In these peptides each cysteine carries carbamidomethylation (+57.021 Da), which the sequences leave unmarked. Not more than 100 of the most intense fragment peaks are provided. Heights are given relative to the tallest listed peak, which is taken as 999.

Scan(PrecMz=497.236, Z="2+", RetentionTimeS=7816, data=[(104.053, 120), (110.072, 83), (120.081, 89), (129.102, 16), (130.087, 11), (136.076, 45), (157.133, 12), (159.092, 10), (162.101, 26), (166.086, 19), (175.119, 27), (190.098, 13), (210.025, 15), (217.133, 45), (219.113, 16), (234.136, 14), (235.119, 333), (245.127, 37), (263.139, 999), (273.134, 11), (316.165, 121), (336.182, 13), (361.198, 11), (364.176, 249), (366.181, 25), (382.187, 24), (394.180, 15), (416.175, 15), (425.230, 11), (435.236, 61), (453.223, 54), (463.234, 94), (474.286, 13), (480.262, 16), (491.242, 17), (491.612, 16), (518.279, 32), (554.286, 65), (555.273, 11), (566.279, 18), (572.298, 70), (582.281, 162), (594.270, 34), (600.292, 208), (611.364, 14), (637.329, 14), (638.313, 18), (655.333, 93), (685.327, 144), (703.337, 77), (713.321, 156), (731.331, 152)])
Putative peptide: HPFAFMPF, secure
Mods: none
Elemental formula: C51H64N10O9S
Intensity explained: 79%
Bond coverage: 6 of 7
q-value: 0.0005
Protein: Cytochrome P450 4B1 (Cyp4b1, Q64462)
Protein positions: 439-446
Protein's organism: Mus musculus
Neutral mass: 992.457 Da
Cleavage: one end was not made by the enzyme
Marked peaks: y1 at 166.09, y2 at 263.14, y3 at 394.18, b2 at 235.12, b3 at 382.19, b4 at 453.22, b5 at 600.29, b6 at 731.33, y2-H2O at 245.13, b3-H2O at 364.18, b5-H2O at 582.28, b6-H2O at 713.32, a4 at 425.23, a5 at 572.30, a6 at 703.34, FA internal at 219.11, PFA internal at 316.17, FAF internal at 366.18, PFAF internal at 463.23, PFAFM internal at 594.27, M immonium at 104.05, H immonium at 110.07, F immonium at 120.08

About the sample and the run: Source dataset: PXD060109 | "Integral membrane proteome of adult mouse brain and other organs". The sample was obtained from Mus musculus. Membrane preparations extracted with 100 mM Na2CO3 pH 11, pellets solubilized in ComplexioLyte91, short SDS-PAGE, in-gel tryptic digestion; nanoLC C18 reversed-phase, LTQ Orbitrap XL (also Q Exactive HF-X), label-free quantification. The peptides result from digestion with trypsin.